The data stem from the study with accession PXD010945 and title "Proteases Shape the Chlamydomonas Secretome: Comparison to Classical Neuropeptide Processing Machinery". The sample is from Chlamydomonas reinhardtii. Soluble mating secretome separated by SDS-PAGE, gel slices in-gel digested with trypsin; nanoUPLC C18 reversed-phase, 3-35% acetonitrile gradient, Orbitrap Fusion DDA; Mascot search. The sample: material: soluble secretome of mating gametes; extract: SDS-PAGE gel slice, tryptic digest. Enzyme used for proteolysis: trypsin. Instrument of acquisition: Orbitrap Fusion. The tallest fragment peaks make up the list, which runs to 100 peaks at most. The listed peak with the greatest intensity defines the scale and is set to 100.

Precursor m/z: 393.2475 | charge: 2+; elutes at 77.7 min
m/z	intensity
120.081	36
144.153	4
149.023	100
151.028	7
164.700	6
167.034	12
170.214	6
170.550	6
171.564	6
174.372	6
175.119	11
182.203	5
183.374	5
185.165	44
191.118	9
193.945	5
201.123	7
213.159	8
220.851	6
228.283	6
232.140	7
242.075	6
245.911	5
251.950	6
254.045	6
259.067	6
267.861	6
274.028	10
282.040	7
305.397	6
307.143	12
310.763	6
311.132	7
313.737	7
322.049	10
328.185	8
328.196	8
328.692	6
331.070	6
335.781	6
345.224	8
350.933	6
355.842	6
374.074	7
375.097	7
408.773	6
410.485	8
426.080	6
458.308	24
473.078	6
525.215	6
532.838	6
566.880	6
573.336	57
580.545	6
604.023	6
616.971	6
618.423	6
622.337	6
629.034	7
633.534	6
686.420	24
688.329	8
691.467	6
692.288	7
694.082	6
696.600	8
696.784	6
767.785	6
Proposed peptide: VLDLLGR (prob. 0.95); alternatively VIDLIGR (prob. 0.05)
The sequence fits with Ile and with Leu.
PTMs: none | Theoretical neutral mass: 784.4807 Da | Mass error: -0.3 ppm | Share of listed intensity explained: 28% | Backbone bonds with an ion: 6 of 6
Fragment matches, taking the likeliest candidate:
ion	m/z
y_1	175.119
a_2	185.165
b_2	213.159
y_2	232.140
b_3	328.185
y_3-NH3	328.196
y_3	345.224
y_4	458.308
y_5	573.336
y_6	686.420